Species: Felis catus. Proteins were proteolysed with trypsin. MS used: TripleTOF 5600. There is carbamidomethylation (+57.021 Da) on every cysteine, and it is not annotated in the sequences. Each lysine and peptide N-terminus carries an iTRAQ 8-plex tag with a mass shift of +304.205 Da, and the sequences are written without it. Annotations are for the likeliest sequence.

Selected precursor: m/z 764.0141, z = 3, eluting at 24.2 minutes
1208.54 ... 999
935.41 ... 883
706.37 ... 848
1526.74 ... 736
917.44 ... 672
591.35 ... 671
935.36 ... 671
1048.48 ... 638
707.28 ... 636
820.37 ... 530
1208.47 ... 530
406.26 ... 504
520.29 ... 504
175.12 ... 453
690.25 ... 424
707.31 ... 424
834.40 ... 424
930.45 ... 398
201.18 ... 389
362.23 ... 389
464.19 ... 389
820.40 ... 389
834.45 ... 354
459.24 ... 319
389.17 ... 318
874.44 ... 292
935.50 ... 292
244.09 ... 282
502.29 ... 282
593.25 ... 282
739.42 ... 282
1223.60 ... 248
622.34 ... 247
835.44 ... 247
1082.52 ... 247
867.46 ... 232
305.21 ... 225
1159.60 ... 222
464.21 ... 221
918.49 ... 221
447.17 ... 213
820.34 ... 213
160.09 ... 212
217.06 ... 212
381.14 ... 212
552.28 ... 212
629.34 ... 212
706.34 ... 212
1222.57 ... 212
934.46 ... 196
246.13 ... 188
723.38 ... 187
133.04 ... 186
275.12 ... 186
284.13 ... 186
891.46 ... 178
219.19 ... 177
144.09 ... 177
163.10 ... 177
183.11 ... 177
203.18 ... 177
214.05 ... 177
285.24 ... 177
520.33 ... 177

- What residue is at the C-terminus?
  It is arginine (R).

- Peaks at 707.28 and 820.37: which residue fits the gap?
  Measured gap 113.09 versus residue mass 113.08: a match to leucine or isoleucine (L/I).

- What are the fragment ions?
  - 175.12: y1
- 464.19: y3
- 707.28: y5
- 820.37: y6
- 935.41: y7
- 1048.48: y8
- 406.26: b1
- 591.35: b3
- 706.37: b4
- 1082.52: b7
- 447.17: y3-NH3
- 690.25: y5-NH3
- 502.29: b2-H2O
- 305.21: whole tag

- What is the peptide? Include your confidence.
    TNADQTM(ox)CLDINECER - 0.99

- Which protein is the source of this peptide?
  Fibrillin 1 (FBN1, A0ABI7XLN5), residues 1882 to 1897.

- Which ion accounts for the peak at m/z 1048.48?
  The identity of the m/z 1048.48 peak is y8: the last 8 residues (LDINECER), charge 1+.

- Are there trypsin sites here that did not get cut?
  None present.